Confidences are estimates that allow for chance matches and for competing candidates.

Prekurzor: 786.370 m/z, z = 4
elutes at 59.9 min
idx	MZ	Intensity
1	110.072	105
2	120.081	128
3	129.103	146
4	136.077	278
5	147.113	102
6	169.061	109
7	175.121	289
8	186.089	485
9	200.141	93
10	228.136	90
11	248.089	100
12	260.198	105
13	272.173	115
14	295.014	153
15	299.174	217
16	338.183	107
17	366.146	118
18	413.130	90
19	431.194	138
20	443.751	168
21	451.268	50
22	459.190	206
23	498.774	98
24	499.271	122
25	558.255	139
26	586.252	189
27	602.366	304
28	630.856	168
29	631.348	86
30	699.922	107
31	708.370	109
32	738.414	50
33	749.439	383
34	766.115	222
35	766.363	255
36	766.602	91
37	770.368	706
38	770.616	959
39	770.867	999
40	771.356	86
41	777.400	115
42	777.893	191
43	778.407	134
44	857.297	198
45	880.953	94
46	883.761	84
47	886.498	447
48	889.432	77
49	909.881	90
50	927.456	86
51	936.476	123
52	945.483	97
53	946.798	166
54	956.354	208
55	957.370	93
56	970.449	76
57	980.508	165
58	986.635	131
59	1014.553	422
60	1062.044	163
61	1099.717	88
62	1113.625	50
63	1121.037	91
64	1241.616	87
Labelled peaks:
m/z 770.867: p-CH4SO++++ iso2
m/z 770.616: p-CH4SO++++ iso1
m/z 770.368: p-CH4SO++++
m/z 886.498: y(7)+
m/z 1014.553: y(8)+
m/z 749.439: y(6)+
m/z 602.366: y(5)+
m/z 175.121: y(1)+
m/z 136.077: immonium Y
m/z 630.856: y(10)++
m/z 443.751: y(7)++
m/z 946.798: y(24)+++
m/z 980.508: y(16)++
m/z 1062.044: y(17)++
m/z 120.081: immonium F
m/z 936.476: y(15)-NH3++
m/z 499.271: y(8)-NH3++
m/z 708.370: y(17)+++
m/z 110.072: immonium H
m/z 498.774: y(8)-H2O++
m/z 880.953: y(14)++
m/z 889.432: y(22)+++
m/z 1113.625: y(9)+
Peptide candidates:
1. (+43.01)-M(+15.99)NGDQNSDVYAQEKQDFVQHFSQIVR, 0.90
PTMs: carbamylation on the N-terminus and oxidation on M1
Molecular formula: C133H200N40O47S
Explained intensity: 55%
Cleavages seen: 12 of 25
Precursor neutral mass: 3141.451 Da

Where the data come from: In terms of species, the sample is from Homo sapiens. Digestion enzyme: trypsin. For these spectra the fragmentation method was HCD.